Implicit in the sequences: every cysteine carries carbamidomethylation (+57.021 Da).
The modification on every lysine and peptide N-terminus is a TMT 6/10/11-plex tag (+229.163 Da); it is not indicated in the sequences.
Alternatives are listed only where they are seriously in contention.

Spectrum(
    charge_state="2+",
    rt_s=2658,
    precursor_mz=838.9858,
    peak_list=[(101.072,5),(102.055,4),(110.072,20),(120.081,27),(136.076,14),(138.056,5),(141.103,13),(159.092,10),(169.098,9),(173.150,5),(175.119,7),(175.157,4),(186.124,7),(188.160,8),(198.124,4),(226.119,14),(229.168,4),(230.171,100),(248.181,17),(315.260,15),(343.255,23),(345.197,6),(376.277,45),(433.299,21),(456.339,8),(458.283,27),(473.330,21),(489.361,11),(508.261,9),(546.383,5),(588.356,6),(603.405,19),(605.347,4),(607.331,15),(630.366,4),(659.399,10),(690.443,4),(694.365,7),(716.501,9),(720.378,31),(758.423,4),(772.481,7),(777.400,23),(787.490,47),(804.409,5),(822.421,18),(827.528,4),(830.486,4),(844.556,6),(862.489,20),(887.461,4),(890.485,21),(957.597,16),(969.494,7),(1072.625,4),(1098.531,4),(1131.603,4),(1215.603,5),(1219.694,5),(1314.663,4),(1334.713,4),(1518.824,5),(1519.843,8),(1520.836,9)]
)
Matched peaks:
376.277 y1
433.299 y2
546.383 y3
603.405 y4
690.443 y5
787.490 y6
957.597 y8
1072.625 y9
1219.694 y10
1334.713 y11
343.255 b1
458.283 b2
605.347 b3
720.378 b4
777.400 b5
890.485 b6
1131.603 b9
315.260 a1
862.489 a6
120.081 imm F
230.171 tag ion
Sequence: LDFDGLPSGIGK (confidence 99%)
Mods: only the fixed ones | Molecular formula: C71[13C]8H127N15[15N]2O22 | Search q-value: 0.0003 | Observed mass: 1675.957 Da

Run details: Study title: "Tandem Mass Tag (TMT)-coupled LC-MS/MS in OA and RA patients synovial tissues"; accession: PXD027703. The material is from Homo sapiens. Sample conditions: run type: fraction series; material: synovial tissue; mixed groups: rheumatoid arthritis pools and osteoarthritis pools; extract: high pH reversed-phase peptide fraction. Enzyme: trypsin. Setup: Q Exactive, HCD.